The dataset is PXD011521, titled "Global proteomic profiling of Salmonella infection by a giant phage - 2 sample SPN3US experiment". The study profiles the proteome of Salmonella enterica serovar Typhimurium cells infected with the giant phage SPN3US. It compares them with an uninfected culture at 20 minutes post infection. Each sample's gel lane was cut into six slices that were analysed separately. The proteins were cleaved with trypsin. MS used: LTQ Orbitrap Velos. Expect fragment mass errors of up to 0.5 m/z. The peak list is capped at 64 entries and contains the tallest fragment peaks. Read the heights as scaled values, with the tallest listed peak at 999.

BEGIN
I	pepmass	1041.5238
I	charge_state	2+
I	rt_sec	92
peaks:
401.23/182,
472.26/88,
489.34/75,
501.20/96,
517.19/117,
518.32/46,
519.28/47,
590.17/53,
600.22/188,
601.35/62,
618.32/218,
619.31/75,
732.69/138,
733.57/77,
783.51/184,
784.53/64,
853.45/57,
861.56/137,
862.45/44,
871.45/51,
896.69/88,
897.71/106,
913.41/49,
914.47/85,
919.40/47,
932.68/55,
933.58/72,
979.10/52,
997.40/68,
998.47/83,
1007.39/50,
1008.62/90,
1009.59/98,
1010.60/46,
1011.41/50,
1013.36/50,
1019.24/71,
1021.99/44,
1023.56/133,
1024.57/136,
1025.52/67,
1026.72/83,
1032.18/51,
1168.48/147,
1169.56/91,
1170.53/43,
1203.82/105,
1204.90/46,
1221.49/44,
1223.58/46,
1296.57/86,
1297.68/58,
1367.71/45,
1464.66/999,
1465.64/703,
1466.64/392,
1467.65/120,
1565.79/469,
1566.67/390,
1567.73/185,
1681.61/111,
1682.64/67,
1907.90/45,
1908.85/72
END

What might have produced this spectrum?
AFAAGVTPAQC[+57.0215]FEM[+15.9949]LALIR, probability 0.99

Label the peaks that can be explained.
401.23 is y3, 472.26 is y4, 489.34 is a6, 517.19 is b6, 518.32 is b6 iso1, 590.17 is a7, 600.22 is b7-H2O, 601.35 is b7-H2O iso1, 618.32 is b7, 619.31 is b7 iso1, 732.69 is y6 or y12^2, 783.51 is y13^2, 861.56 is y7 or y15^2, 914.47 is b10, 932.68 is y17^2, 1008.62 is y8, 1168.48 is y9, 1169.56 is y9 iso1, 1221.49 is b12, 1296.57 is y10, 1297.68 is y10 iso1, 1367.71 is y11, 1464.66 is y12, 1465.64 is y12 iso1, 1565.79 is y13, 1566.67 is y13 iso1, 1681.61 is b16, 1682.64 is b16 iso1, 1907.90 is b18

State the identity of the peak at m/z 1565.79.
m/z 1565.79 is y13: the last 13 residues (TPAQCFEMLALIR), charge 1+.

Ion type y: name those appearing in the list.
y3, y4, y8, y9, y10, y11, y12, y13 and y17.

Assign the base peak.
Identity of m/z 1464.66: y12 - the last 12 residues (PAQCFEMLALIR), charge 1+.

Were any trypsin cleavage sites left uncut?
The peptide contains none.